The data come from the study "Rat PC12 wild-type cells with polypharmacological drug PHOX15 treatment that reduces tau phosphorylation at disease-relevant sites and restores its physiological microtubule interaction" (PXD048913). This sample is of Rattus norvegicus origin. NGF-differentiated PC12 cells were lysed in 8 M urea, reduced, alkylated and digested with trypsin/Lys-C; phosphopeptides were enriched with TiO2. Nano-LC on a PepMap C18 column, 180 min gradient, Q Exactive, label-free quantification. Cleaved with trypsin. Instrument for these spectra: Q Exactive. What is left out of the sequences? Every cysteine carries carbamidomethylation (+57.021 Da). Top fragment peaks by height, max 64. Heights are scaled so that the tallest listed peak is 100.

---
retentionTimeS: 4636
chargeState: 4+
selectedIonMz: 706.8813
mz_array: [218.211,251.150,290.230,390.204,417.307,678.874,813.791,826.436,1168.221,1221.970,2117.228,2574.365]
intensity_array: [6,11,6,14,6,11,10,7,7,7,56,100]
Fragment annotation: 2574.365 = y22, 251.150 = b2, 826.436 = y6
Candidates, best first: {"IHHLETRPAQRPLAGSPHLEYFVR": 0.60}
Measured neutral mass: 2823.496 Da